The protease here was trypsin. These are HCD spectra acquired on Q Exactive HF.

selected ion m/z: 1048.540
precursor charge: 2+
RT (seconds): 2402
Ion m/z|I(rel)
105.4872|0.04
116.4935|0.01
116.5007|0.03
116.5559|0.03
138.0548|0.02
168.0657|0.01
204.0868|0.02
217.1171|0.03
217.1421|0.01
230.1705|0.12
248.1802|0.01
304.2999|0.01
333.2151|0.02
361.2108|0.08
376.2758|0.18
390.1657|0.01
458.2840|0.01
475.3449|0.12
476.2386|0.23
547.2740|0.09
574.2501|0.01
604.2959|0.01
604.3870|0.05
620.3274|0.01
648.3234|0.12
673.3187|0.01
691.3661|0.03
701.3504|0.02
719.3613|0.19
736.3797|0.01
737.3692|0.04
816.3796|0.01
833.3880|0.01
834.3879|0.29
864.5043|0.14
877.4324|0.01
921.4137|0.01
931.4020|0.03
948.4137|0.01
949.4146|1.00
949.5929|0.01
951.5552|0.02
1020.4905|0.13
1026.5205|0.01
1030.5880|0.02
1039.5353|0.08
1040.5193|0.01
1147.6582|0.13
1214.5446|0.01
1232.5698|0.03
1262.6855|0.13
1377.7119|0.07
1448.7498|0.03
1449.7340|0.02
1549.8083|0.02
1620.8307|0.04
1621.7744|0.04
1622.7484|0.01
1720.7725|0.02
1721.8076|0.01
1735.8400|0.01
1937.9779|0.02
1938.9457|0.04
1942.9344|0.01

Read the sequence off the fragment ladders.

The 2+ precursor ion, m/z 1048.540, has neutral mass 2095.065 Da.

Start at 19.018 (water plus a proton) and follow the y series from the C-terminus:
y1 376.2758: +357.2580 = K(+229.16)
y2 475.3449: +99.0691 = V
y3 604.3870: +129.0421 = E
y5 864.5043: +260.1173 = a gap that may be L/I + M(+15.99), or P + Y (this step gives no order)
y? 1147.6582: +283.1539 = unidentified residues
y? 1262.6855: +115.0273 = D
y? 1377.7119: +115.0264 = a gap consistent with D
y? 1448.7498: +71.0379 = A
y? 1549.8083: +101.0585 = T
y? 1620.8307: +71.0224 = A
Subtract the last y ion from the whole peptide (MH+): 475.24 = a gap that may be D + M, after taking off the terminal +229.16 (this step gives no order)

b series | from N-terminus | start H+ (1.007):
b1 361.2108: +360.2035 = M with the terminal +229.16
b2 476.2386: +115.0278 = D
b3 547.2740: +71.0354 = A
b4 648.3234: +101.0494 = T
b5 719.3613: +71.0379 = A
b6 834.3879: +115.0266 = a gap consistent with D
b7 949.4146: +115.0267 = D
b? 1232.5698: +283.1552 = unidentified residues

From these steps alone: (tmt)-MDATA{115.0266}D{283.1552}{260.1173}EVK(tmt).

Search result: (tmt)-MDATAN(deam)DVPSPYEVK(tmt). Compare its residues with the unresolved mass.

N(deam) accounts for the 115.0266 gap (calc. 115.027).
VPS accounts for the 283.1552 gap (calc. 283.153).
PY accounts for the 260.1173 gap (calc. 260.116).
The whole peptide comes to 2095.055 Da, against 2095.065 measured.

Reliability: confident
Peaks accounted for: 230.1705 -> intact tag, 333.2151 -> a1, 361.2108 -> b1, 376.2758 -> y1, 390.1657 -> internal PYE, 475.3449 -> y2, 476.2386 -> b2, 547.2740 -> b3, 574.2501 -> internal PSPYE, 604.3870 -> y3, 620.3274 -> a4, 648.3234 -> b4, 673.3187 -> internal PSPYEV, 691.3661 -> a5, 701.3504 -> b5-H2O, 719.3613 -> b5, 816.3796 -> b6-H2O, 834.3879 -> b6, 864.5043 -> y5, 921.4137 -> a7, 931.4020 -> b7-H2O, 949.4146 -> b7, 1030.5880 -> y7-H2O, 1039.5353 -> precursor-H2O^2, 1147.6582 -> y8, 1232.5698 -> b10, 1262.6855 -> y9, 1377.7119 -> y10, 1448.7498 -> y11, 1549.8083 -> y12, 1620.8307 -> y13